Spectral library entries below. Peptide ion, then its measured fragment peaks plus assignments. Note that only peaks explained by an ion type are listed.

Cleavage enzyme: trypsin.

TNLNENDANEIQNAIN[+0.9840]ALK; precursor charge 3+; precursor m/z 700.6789
147.1128 25 y1
157.1341 7 int AI-CO
185.1285 7 int AI
186.0873 11 int AN
199.0713 7 b2-NH3
200.1399 24 int NL-CO
216.0980 100 b2
226.0818 26 int NE-H2O
228.1347 12 int NL
229.1185 6 int IN[+0.9840]
242.1501 10 int IQ
244.0930 38 int NE
260.1967 19 y2
299.1711 8 int NAI
300.1552 11 int AIN[+0.9840]
314.1481 9 int QNA
329.1823 23 b3
331.2331 31 y3
371.1918 8 int EIQ
446.2579 51 y4
485.2381 6 int NEIQ
559.3416 36 y5
572.2691 9 b5
630.3834 37 y6
744.4237 74 y7
784.3026 10 b7-NH3
801.3356 19 b7
855.4709 77 y8-NH3
856.4620 28 y8-NH3 isotope
872.4937 68 y8
985.5726 22 y9
1098.4314 23 b10-NH3
1115.4706 29 b10
ID confidence: 0.99

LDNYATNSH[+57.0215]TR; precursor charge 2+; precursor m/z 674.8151
110.0726 15 Imm-H
175.1120 15 y1
201.1186 65 a2
229.1216 25 b2
276.1650 40 y2
278.1147 25 int NY
343.1660 40 b3
393.1375 25 int DNY
470.2320 25 y3
540.2457 25 y4-NH3
552.2332 25 y9-NH3++
557.2882 25 y4
560.7378 25 y9++
653.3158 25 y5-H2O
665.8070 25 parent-H2O++
666.3132 40 parent-NH3++
671.3235 40 y5
755.3701 25 y6-NH3
772.3810 90 y6
826.3951 25 y7-NH3
843.4129 100 y7
1006.4857 25 y8
ID confidence: 0.90